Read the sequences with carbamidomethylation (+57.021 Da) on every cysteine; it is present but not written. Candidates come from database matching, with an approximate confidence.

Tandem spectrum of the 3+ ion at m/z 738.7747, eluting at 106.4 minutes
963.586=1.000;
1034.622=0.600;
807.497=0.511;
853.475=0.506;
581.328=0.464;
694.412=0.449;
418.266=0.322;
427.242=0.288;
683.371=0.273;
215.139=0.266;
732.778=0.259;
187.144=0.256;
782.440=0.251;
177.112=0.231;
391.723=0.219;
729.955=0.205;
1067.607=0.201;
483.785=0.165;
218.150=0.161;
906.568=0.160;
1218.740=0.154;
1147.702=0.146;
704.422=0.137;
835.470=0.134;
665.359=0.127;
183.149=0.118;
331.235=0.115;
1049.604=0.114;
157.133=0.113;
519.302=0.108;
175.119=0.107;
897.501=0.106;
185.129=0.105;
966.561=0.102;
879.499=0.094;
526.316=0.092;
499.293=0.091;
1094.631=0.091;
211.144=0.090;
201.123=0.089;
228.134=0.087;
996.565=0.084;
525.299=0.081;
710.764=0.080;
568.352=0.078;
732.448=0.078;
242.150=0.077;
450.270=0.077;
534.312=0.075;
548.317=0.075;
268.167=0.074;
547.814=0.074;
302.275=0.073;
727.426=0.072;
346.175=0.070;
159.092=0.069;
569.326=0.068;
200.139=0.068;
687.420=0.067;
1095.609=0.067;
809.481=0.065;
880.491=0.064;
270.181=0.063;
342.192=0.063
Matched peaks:
218.150 → y2 +AK
331.235 → y3 +L
418.266 → y4 +S
581.328 → y5 +Y
694.412 → y6 +L
807.497 → y7 +L
906.568 → y8 +V
963.586 → y9 +G
1034.622 → y10 +A
1147.702 → y11 +I
1218.740 → y12 +A
215.139 → b2 +LT
569.326 → b6
897.501 → b10
996.565 → b11 +V
1067.607 → b12 +A
200.139 → y2-H2O
201.123 → y2-NH3
879.499 → b10-H2O
1049.604 → b12-H2O
187.144 → a2
157.133 → internal-AI-CO
183.149 → internal-PL-CO
185.129 → internal-AI
211.144 → internal-PL
228.134 → internal-AGV
242.150 → internal-AVA
268.167 → internal-PLG
270.181 → internal-GVL
525.299 → internal-PLGSIG
Putative IDs: {"LTPLGSIGSAVAIAGVLLYSLAK": "almost certain, 99%"}
Modified residues: none; Calculated monoisotopic mass: 2213.3035 Da; Intensity explained: 58%; Backbone bonds with an ion: 14 of 22; Organism: Ectocarpus siliculosus; Precursor neutral mass: 2213.302 Da

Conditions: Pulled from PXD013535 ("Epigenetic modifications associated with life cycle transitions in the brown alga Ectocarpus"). Sample organism: Ectocarpus siliculosus. Experimental condition: strain: Ec32; material: histones from isolated nuclei; extract: acid-extracted histones, SDS-PAGE gel band, protease digest. The proteins had been digested by trypsin. Spectra from Q Exactive HF-X, fragmentation method HCD.